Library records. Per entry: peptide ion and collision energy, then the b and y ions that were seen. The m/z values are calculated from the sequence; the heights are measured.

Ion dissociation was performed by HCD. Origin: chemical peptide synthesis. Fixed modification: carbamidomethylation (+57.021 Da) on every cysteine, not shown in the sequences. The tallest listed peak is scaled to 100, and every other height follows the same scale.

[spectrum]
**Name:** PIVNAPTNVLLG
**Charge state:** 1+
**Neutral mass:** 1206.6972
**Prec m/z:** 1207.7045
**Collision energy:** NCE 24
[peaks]
* 310.213	2 <b3+>
* 424.255	5 <b4+>
* 495.293	35 <b5+>
* 592.345	3 <b6+>
* 693.393	10 <b7+>
* 713.419	74 <y7+>
* 784.456	17 <y8+>
* 807.436	13 <b8+>
* 898.499	15 <y9+>
* 906.504	96 <b9+>
* 997.568	7 <y10+>
* 1019.588	69 <b10+>
* 1132.672	100 <b11+>

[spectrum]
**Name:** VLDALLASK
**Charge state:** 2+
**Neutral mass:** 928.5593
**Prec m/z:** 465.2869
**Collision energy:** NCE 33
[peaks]
* 147.113	23 <y1+>
* 213.160	29 <b2+>
* 234.145	26 <y2+>
* 305.182	47 <y3+>
* 328.187	8 <b3+>
* 418.266	28 <y4+>
* 531.350	15 <y5+>
* 602.387	27 <y6+>
* 717.414	100 <y7+>
* 830.498	32 <y8+>

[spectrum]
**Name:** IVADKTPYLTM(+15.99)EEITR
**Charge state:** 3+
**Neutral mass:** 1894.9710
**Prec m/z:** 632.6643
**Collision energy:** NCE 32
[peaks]
* 175.119	16 <y1+>
* 213.160	89 <b2+>
* 276.167	21 <y2+>
* 284.197	6 <b3+>
* 363.213	4 <b7++>
* 389.251	40 <y3+>
* 397.689	8 <y6++>
* 399.224	4 <b4+>
* 444.745	4 <b8++>
* 448.213	15 <y7++>
* 504.755	2 <y8++>
* 518.293	36 <y4+>
* 527.319	5 <b5+>
* 628.366	18 <b6+>
* 634.813	29 <y10++>
* 647.336	71 <y5+>
* 685.337	11 <y11++>
* 749.385	9 <y12++>
* 794.371	41 <y6+>
* 806.898	6 <y13++>
* 810.913	9 <b14++>
* 842.417	34 <y14++>
* 888.483	21 <b8+>
* 891.951	11 <y15++>
* 895.419	59 <y7+>
* 1001.567	6 <b9+>
* 1008.503	21 <y8+>
* 1171.566	8 <y9+>
* 1268.619	100 <y10+>
* 1369.667	16 <y11+>

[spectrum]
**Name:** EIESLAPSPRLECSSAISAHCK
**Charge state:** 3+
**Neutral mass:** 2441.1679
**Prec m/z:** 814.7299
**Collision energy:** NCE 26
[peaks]
* 243.134	4 <b2+>
* 307.143	3 <y2+>
* 372.177	4 <b3+>
* 459.209	3 <b4+>
* 572.293	3 <b5+>
* 602.271	4 <y5+>
* 643.330	5 <b6+>
* 808.388	7 <y14++>
* 851.904	3 <y15++>
* 900.430	100 <y16++>
* 935.949	67 <y17++>
* 992.491	11 <y18++>
* 1036.007	16 <y19++>
* 1100.528	20 <y20++>